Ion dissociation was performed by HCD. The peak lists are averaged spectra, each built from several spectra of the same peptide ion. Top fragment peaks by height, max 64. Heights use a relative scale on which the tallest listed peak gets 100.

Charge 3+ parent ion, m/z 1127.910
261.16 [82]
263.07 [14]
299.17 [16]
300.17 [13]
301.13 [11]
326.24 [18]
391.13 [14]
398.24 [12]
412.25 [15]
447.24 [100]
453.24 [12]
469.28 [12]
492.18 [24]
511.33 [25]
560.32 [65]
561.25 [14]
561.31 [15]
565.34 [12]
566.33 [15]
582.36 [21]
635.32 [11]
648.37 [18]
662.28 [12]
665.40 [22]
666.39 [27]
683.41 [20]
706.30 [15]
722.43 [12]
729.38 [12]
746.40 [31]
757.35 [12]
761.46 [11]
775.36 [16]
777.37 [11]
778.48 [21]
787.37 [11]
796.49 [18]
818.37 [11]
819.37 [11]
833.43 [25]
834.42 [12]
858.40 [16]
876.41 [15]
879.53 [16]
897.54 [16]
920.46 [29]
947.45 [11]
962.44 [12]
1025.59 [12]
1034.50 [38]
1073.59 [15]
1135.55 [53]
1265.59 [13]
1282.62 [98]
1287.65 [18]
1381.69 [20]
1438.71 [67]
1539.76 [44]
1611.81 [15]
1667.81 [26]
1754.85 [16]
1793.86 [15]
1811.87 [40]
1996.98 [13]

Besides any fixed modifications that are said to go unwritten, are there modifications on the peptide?
Affirmative: oxidation on M12.

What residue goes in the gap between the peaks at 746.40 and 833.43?
The gap comes to 87.03. The residue that fits is serine (S), residue mass 87.03.

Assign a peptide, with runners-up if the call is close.
VIINAATLTGAM(ox)DVALGSGATGVFTNSSWLWNK 0.99

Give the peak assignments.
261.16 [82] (y2)
263.07 [14] (int(M(ox)D))
299.17 [16] (int(INA))
300.17 [13] (int(WL))
301.13 [11] (int(WN))
326.24 [18] (b3)
391.13 [14] (int(GAM(ox)D))
398.24 [12] (?)
412.25 [15] (int(IINA))
447.24 [100] (y3)
453.24 [12] (?)
469.28 [12] (?)
492.18 [24] (?)
511.33 [25] (b5)
560.32 [65] (y4)
561.25 [14] (?)
561.31 [15] (?)
565.34 [12] (b6-NH3)
566.33 [15] (?)
582.36 [21] (b6)
635.32 [11] (?)
648.37 [18] (?)
662.28 [12] (?)
665.40 [22] (b7-H2O)
666.39 [27] (b7-NH3)
683.41 [20] (b7)
706.30 [15] (?)
722.43 [12] (?)
729.38 [12] (y5-NH3)
746.40 [31] (y5)
757.35 [12] (?)
761.46 [11] (?)
775.36 [16] (?)
777.37 [11] (?)
778.48 [21] (b8-H2O)
787.37 [11] (?)
796.49 [18] (b8)
818.37 [11] (?)
819.37 [11] (?)
833.43 [25] (y6)
834.42 [12] (y6 isotope)
858.40 [16] (?)
876.41 [15] (?)
879.53 [16] (b9-H2O)
897.54 [16] (b9)
920.46 [29] (y7)
947.45 [11] (?)
962.44 [12] (?)
1025.59 [12] (b11)
1034.50 [38] (y8)
1073.59 [15] (?)
1135.55 [53] (y9)
1265.59 [13] (y10-NH3)
1282.62 [98] (y10)
1287.65 [18] (b13)
1381.69 [20] (y11)
1438.71 [67] (y12)
1539.76 [44] (y13)
1611.81 [15] (?)
1667.81 [26] (y15)
1754.85 [16] (y16)
1793.86 [15] (y17-H2O)
1811.87 [40] (y17)
1996.98 [13] (?)

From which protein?
Cytosol aminopeptidase (Lap3, Q9CPY7), residues 385 to 417.

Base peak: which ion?
The peak at m/z 447.24 is the ion y3, which here means the last 3 residues (WNK), charge 1+.